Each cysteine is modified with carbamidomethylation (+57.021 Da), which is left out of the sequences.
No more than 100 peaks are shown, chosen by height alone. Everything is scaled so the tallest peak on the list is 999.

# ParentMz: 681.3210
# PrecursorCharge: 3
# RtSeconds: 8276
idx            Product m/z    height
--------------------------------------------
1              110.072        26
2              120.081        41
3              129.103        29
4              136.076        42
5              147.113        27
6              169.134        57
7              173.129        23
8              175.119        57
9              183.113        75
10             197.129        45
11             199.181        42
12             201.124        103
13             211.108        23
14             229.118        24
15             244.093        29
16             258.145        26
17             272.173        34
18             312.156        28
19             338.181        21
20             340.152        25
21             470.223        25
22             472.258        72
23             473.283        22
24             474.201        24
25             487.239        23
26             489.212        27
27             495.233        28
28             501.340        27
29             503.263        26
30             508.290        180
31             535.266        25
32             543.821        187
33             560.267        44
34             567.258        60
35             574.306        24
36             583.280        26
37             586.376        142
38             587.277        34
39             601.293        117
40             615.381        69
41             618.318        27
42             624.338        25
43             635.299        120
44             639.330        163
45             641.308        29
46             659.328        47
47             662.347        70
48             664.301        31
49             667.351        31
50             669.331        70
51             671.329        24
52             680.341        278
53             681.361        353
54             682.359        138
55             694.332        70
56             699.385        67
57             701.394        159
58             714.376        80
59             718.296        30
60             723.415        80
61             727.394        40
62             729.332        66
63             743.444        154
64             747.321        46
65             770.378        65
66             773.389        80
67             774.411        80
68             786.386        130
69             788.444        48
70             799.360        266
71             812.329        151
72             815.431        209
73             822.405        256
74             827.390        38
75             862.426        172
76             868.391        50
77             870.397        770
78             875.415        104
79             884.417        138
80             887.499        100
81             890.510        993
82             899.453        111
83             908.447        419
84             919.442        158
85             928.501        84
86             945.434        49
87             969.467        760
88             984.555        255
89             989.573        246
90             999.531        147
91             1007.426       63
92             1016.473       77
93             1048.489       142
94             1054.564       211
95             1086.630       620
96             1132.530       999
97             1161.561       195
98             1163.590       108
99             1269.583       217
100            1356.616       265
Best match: EVENLTSHYVACMGLYR
Conf.: very high
Modifications: only the fixed ones
Elemental formula: C88H136N24O28S2
Calculated monoisotopic mass: 2040.9397 Da
Error: +0.7 ppm
Bond coverage: 12 of 16
Protein match: ER lumen protein-retaining receptor (BN1205_027580, B6KRG6)
Protein positions: 148-164
Assignments: 1132.530 -> y9+, 870.397 -> y7+, 969.467 -> y8+, 799.360 -> y6+, 1356.616 -> y11+, 1269.583 -> y10+, 508.290 -> y4+, 639.330 -> y5+, 635.299 -> y10++, 201.124 -> a2+, 729.332 -> y12++, 175.119 -> y1+, 136.076 -> Y immonium, 489.212 -> int(TSHY), 110.072 -> H immonium, 340.152 -> b3-H2O+, 229.118 -> b2+, 211.108 -> b2-H2O+, 338.181 -> y2+
Likely also present: SGEPVFQNLLQK, charge 2, m/z 680.37; its peaks: 147.113 -> y1+, 470.223 -> b5+, 501.340 -> y4+, 615.381 -> y5+, 743.444 -> y6+, 890.510 -> y7+, 989.573 -> y8+, 1086.630 -> y9+

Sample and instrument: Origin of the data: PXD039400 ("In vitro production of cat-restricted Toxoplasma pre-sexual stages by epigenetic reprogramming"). Species in the dataset: Homo sapiens and Toxoplasma gondii RH. Sample details: strain: RH AP2XII-1 mAID / AP2XI-2 mAID; material: infected human foreskin fibroblast cells; genotype: AP2XII-1 and AP2XI-2 conditional double knockdown (auxin-inducible degron); treatment: indole-3-acetic acid (AP2 depletion); time: 48 h; medium: DMEM with 10% fetal bovine serum. Digest: trypsin. Acquisition instrument: Q Exactive HF.